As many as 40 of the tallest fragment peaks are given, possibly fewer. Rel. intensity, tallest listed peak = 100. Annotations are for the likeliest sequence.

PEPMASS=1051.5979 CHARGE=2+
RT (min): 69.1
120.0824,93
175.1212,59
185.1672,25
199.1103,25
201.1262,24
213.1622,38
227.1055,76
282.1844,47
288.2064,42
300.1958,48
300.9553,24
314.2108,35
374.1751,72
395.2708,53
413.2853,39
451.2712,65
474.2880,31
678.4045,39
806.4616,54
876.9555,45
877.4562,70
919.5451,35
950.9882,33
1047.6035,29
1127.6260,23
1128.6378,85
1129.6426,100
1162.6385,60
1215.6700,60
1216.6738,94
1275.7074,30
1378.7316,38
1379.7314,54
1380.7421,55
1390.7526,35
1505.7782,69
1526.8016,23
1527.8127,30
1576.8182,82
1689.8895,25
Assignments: 175.1212 y1 +R; 288.2064 y2 +L; 451.2712 y3 +Y; 678.4045 y5 +NL; 806.4616 y6 +Q; 919.5451 y7 +L; 1047.6035 y8 +Q; 1162.6385 y9 +D; 1275.7074 y10 +L; 1390.7526 y11 +D; 1505.7782 y12 +D; 1576.8182 y13 +A; 1689.8895 y14 +L; 213.1622 b2 +VL; 300.1958 b3 +S; 413.2853 b4 +L; 282.1844 b3-H2O; 395.2708 b4-H2O; 185.1672 a2; 201.1262 int. LS; 314.2108 int. LSL
Likeliest peptide: VLSLLADDLDQLQNLYLR
Probability correct: 90%
Modified residues: none
Mass error: +18.7 ppm
Explained intensity: 48%
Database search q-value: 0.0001
Measured neutral mass: 2101.181 Da

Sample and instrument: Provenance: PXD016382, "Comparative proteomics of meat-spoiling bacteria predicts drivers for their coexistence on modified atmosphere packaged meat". Conditions of this sample: material: bacterial cells; medium: meat simulation medium; time: exponential growth phase. Proteins were subjected to digestion with trypsin. Fragment spectra were generated by HCD and measured on Q Exactive HF-X.